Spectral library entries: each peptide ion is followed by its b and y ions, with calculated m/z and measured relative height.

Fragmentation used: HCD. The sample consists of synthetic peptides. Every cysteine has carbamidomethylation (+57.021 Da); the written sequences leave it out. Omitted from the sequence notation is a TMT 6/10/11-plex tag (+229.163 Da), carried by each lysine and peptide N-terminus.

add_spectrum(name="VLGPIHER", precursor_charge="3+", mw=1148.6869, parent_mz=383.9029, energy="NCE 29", ms2={175.119: (14, "y1"), 221.114: (21, "y3 2+"), 304.162: (15, "y2"), 326.182: (7, "y5 2+"), 329.239: (17, "b1"), 354.693: (3, "y6 2+"), 441.220: (60, "y3"), 442.323: (10, "b2"), 499.344: (100, "b3"), 554.305: (19, "y4"), 596.397: (2, "b4"), 651.357: (4, "y5"), 708.379: (4, "y6"), 709.481: (6, "b5"), 821.463: (2, "y7")})

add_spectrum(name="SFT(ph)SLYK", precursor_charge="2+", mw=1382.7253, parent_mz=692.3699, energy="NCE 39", ms2={317.202: (79, "b1"), 376.276: (100, "y1"), 464.271: (37, "b2"), 539.339: (80, "y2"), 739.455: (65, "y4")})

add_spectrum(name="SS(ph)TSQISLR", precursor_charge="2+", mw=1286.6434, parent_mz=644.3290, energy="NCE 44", ms2={175.119: (100, "y1"), 288.203: (15, "y2"), 317.202: (22, "b1"), 375.235: (14, "y3"), 488.319: (11, "y4"), 616.378: (7, "y5"), 703.410: (13, "y6"), 804.457: (17, "y7")})

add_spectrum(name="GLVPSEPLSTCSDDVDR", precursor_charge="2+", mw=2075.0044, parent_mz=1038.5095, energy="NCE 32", ms2={175.119: (23, "y1"), 287.192: (8, "b1"), 290.146: (2, "y2"), 389.214: (21, "y3"), 400.276: (57, "b2"), 499.344: (100, "b3"), 504.241: (19, "y4"), 632.777: (1, "y11 2+"), 683.429: (3, "b5"), 706.300: (2, "y6"), 789.341: (3, "y14 2+"), 812.472: (18, "b6"), 866.331: (2, "y7"), 967.379: (2, "y8"), 1022.608: (3, "b8"), 1054.411: (4, "y9"), 1109.640: (1, "b9"), 1264.547: (14, "y11"), 1393.590: (1, "y12"), 1480.622: (2, "y13"), 1572.778: (2, "b13"), 1577.675: (22, "y14"), 1676.743: (2, "y15"), 1687.805: (1, "b14")})

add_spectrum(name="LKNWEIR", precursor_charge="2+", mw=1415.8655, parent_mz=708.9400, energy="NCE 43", ms2={175.119: (93, "y1"), 288.203: (100, "y2"), 343.254: (28, "b1"), 417.246: (4, "y3"), 500.821: (10, "b4 2+"), 565.342: (25, "b5 2+"), 603.325: (7, "y4"), 621.884: (3, "b6 2+"), 700.512: (4, "b2"), 717.368: (6, "y5"), 814.555: (14, "b3"), 1000.634: (4, "b4"), 1074.626: (2, "y6"), 1129.677: (7, "b5")})

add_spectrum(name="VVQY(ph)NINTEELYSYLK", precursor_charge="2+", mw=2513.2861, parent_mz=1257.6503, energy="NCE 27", ms2={329.239: (93, "b1"), 376.276: (100, "y1"), 428.307: (80, "b2"), 489.360: (36, "y2"), 556.366: (27, "b3"), 652.423: (26, "y3"), 739.455: (40, "y4"), 799.395: (20, "b4"), 902.518: (26, "y5"), 913.438: (15, "b5"), 1015.603: (14, "y6"), 1026.522: (25, "b6"), 1140.565: (13, "b7"), 1144.645: (15, "y7"), 1241.613: (11, "b8"), 1273.688: (7, "y8"), 1370.656: (9, "b9"), 1374.735: (8, "y9"), 1488.778: (11, "y10"), 1499.698: (8, "b10"), 1612.782: (6, "b11"), 1775.845: (5, "b12")})

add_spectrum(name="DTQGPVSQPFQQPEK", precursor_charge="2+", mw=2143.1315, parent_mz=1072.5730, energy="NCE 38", ms2={345.197: (27, "b1"), 376.276: (39, "y1"), 446.245: (21, "b2"), 505.318: (5, "y2"), 574.303: (30, "b3"), 602.371: (100, "y3"), 631.325: (31, "b4"), 728.378: (8, "b5"), 730.430: (12, "y4"), 827.446: (22, "b6"), 858.488: (7, "y5"), 914.478: (18, "b7"), 1005.557: (3, "y6"), 1042.537: (25, "b8"), 1102.609: (24, "y7"), 1139.589: (1, "b9"), 1230.668: (1, "y8"), 1286.658: (3, "b10"), 1317.700: (3, "y9"), 1414.716: (3, "b11"), 1542.775: (1, "b12")})

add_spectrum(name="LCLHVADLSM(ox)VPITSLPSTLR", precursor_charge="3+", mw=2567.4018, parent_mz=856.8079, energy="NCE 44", ms2={175.119: (28, "y1"), 288.203: (6, "y2"), 343.254: (30, "b1"), 377.218: (100, "b4 2+"), 389.251: (2, "y3"), 426.752: (23, "b5 2+"), 462.270: (15, "b6 2+"), 494.295: (4, "y9 2+"), 503.285: (63, "b2"), 519.784: (70, "b7 2+"), 573.336: (21, "y5"), 576.326: (2, "b8 2+"), 616.369: (88, "b3"), 619.842: (4, "b9 2+"), 686.420: (6, "y6"), 753.428: (45, "b4"), 773.452: (9, "y7"), 852.496: (12, "b5"), 874.499: (15, "y8"), 923.533: (5, "b6"), 987.583: (7, "y9"), 1038.560: (14, "b7"), 1084.636: (44, "y10"), 1151.644: (3, "b8"), 1183.704: (4, "y11"), 1238.677: (1, "b9")})